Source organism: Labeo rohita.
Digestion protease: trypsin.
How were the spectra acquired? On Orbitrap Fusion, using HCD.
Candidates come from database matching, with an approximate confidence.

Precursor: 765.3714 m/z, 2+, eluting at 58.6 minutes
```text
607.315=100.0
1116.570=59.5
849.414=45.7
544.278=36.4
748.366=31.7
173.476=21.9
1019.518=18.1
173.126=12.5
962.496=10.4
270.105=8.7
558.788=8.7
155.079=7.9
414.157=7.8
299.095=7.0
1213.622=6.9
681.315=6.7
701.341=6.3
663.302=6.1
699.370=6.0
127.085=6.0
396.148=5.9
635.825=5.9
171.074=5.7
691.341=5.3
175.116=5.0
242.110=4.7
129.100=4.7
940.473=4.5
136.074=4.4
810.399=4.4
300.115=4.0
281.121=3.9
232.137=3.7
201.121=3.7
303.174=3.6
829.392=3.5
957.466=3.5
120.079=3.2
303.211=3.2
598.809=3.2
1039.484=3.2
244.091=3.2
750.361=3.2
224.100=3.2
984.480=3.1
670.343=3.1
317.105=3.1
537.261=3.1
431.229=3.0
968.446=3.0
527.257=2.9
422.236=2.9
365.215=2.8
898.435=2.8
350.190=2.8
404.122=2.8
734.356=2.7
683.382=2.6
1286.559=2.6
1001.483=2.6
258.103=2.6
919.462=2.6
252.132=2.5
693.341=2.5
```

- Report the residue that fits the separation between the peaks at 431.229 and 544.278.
  Difference 113.049, in line with proline (P) with oxidation (residue mass 113.048).

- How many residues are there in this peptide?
  The peptide has 17 residues.

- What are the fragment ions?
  [(175.116, "y1 +R"), (232.137, "y2 +G"), (303.174, "y3 +A"), (431.229, "y5 +GA"), (544.278, "y6 +P(+15.99)"), (691.341, "y7 +F"), (748.366, "y8 +G"), (849.414, "y9 +T"), (962.496, "y10 +L"), (1019.518, "y11 +G"), (1116.570, "y12 +P"), (558.788, "y12++"), (1213.622, "y13 +P"), (607.315, "y13++"), (635.825, "y14++ +G"), (317.105, "b4"), (414.157, "b5 +P"), (681.315, "b8 +PGL"), (527.257, "y6-NH3"), (670.343, "y15-H2O++"), (299.095, "b4-H2O"), (396.148, "b5-H2O"), (663.302, "b8-H2O"), (968.446, "b11-H2O"), (127.085, "int. GP-CO"), (155.079, "int. GP"), (171.074, "int. P(+15.99)G"), (224.100, "int. SGP-H2O"), (242.110, "int. SGP"), (252.132, "int. GPP"), (365.215, "int. PPGL"), (120.079, "imm(F)")]

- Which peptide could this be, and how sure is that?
  GDSGPPGLTGFP(+15.99)GAAGR - 90%

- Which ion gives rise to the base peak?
  The signal at m/z 607.315 is annotated y13++: the last 13 residues (PPGLTGFPGAAGR), charge 2+.

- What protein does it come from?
  Collagen alpha-2(I) chain (H4Q32_006144, A0ABQ8LQA5), residues 773 to 789 (not unique: other genes encoding it, 2).

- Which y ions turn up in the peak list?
  y1, y2, y3, y5, y6, y7, y8, y9, y10, y11, y12, y13 and y14.

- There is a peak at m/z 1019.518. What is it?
  The annotation at m/z 1019.518 is y11, which stands for the last 11 residues (GLTGFPGAAGR), charge 1+.